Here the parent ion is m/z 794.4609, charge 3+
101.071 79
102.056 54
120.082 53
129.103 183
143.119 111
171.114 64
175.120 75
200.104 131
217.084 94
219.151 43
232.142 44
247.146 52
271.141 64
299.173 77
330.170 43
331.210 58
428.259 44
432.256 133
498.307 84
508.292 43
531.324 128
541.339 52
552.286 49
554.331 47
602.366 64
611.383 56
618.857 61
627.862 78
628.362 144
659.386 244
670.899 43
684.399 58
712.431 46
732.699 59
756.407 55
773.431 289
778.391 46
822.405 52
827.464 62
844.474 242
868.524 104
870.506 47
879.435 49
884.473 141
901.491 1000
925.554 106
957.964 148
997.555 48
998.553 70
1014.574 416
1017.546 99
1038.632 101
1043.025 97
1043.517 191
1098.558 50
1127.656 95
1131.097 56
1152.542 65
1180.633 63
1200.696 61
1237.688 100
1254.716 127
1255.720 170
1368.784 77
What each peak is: y1 +R at 175.120, y3 +GV at 331.210, y4 +T at 432.256, y5 +V at 531.324, y6 +A at 602.366, y7 +G at 659.386, y8 +N at 773.431, y9 +A at 844.474, y10 +G at 901.491, y11 +L at 1014.574, y12 +I at 1127.656, b6 at 498.307, b7 +L at 611.383, b8 +T at 712.431, b10 +GV at 868.524, b11 +G at 925.554, b12 +I at 1038.632, b14 +SE at 1254.716, b14++ at 627.862, b15++ +I at 684.399, y8-NH3 at 756.407, y10-NH3 at 884.473, y11-NH3 at 997.555, b13-H2O++ at 554.331, b14-NH3 at 1237.688, b14-H2O++ at 618.857, internal AV-CO at 143.119, internal AV at 171.114, internal GAA at 200.104, internal SE at 217.084, internal GAAV at 299.173, internal ISE at 330.170, Imm-E at 102.056, b14 M+1 at 1255.720
Best candidate: AKGAAVLTGVGISEILGANGAVTGVR [98%]
Mods: none
Molecular formula: C103H181N31O33
Calculated monoisotopic mass: 2380.3438 Da
Protein match: Pyridine nucleotide-disulfide oxidoreductase (C3Y92_12115, A0A4P6HL50)
Position in protein: 212-237
Precursor neutral mass: 2380.361 Da
Residues whose order the peaks leave open: A1-V6, G9-V10, S13-E14, G24-V25

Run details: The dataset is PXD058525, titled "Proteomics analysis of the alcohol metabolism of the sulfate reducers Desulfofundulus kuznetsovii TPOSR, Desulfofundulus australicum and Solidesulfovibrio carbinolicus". Proteolysis: trypsin. MS2 spectra: HCD, acquired on Orbitrap Exploris 480.